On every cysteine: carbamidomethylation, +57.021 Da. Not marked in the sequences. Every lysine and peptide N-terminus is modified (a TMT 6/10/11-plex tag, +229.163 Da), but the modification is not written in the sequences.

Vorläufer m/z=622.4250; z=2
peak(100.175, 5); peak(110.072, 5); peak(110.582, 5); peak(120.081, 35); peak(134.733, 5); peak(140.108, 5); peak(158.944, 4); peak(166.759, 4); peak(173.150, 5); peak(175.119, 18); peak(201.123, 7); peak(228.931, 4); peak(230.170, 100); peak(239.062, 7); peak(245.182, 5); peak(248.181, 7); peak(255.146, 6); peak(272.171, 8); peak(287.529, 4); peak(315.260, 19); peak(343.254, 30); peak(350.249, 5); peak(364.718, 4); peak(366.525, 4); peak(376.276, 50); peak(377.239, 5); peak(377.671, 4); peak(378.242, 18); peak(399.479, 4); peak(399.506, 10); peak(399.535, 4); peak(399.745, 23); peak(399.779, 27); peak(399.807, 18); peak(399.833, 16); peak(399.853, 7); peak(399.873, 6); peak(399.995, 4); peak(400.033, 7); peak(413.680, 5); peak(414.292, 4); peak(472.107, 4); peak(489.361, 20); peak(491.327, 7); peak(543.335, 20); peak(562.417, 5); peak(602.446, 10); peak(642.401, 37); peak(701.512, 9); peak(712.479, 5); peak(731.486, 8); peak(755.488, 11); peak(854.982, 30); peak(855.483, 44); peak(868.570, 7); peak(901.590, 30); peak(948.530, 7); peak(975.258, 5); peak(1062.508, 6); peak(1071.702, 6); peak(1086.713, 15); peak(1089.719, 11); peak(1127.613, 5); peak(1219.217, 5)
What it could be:
1. LAEVILK - secure
Modifications: only the fixed ones; Formula: C53[13C]8H108N10[15N]2O14; Calculated monoisotopic mass: 1242.8317 Da; Precursor mass error: +3.0 ppm; Explained intensity: 42%; Source protein: Histone deacetylase 7 (Hdac7, Q99P96); Protein positions: 98-104; Species: Rattus norvegicus
Identified fragments:
230.17: intact tag
376.28: y(1)
642.40: b(4)
343.25: b(1)
901.59: y(6)
543.34: b(3)
489.36: y(2)
315.26: a(1)
755.49: b(5)
602.45: y(3)
701.51: y(4)
868.57: b(6)
414.29: b(2)

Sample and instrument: Sampled organism(s): Rattus norvegicus. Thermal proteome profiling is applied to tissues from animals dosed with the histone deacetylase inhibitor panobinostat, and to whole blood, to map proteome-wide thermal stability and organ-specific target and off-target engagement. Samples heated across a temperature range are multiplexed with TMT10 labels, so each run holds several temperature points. Digestion protease: trypsin. For these measurements the instrument was Q Exactive and fragmentation was done by HCD.